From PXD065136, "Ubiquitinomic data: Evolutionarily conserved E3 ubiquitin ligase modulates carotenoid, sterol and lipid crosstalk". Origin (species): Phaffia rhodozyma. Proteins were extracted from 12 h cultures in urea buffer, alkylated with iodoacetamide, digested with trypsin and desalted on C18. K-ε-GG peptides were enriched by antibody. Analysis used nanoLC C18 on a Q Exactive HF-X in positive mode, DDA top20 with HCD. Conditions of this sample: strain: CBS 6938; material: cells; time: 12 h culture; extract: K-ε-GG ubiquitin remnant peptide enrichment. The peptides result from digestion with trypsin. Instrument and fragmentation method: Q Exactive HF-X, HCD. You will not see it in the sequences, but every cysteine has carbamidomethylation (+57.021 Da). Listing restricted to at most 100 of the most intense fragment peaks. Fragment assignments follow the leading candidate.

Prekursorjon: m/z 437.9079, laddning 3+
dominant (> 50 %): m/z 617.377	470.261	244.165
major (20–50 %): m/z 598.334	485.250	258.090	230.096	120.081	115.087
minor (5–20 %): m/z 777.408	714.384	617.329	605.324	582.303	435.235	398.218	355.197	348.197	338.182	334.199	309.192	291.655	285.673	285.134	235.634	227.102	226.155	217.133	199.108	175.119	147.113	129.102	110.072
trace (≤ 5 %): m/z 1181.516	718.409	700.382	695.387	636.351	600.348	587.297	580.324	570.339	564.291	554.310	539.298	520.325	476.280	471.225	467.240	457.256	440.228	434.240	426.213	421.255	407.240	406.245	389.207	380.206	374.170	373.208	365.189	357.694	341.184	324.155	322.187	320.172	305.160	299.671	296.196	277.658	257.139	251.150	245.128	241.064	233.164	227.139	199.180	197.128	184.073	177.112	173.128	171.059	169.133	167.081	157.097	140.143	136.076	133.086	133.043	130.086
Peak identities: imm H at 110.072, imm F at 120.081, y1-H2O at 129.102, y1-NH3 at 130.086, y1 at 147.113, a2 at 173.128, internal PE-CO at 199.108, internal PF-CO at 217.133, y2-H2O at 226.155, internal PE at 227.102, y2-NH3 at 227.139, y4++ at 235.634, y2 at 244.165, internal PF at 245.128, internal IH at 251.150, internal HF-CO at 257.139, internal HF at 285.134, b5++ at 299.671, b3-H2O at 320.172, internal PEP at 324.155, b3 at 338.182, b6++ at 348.197, y3-H2O at 355.197, y6++ at 357.694, y3 at 373.208, internal FPE at 374.170, internal IHF at 398.218, a4 at 457.256, b4-H2O at 467.240, y4 at 470.261, internal PFPE at 471.225, b4 at 485.250, a5 at 570.339, b5-H2O at 580.324, b5 at 598.334, y5 at 617.329, b6 at 695.387, y6 at 714.384
Interpretation: SIHFLPFPEPK
Probability: 0.99
Runners-up: none found
Modifications: none | Theoretical neutral mass: 1310.7023 Da | Error: -0.3 ppm | Intensity explained: 53% | Bonds covered: 8 of 10 | From protein: Isoleucine--tRNA ligase, cytoplasmic (A0A0F7SKY3) | Position in protein: 810-820 | Protein's organism: Phaffia rhodozyma | Stretches of unproven order: S1-H3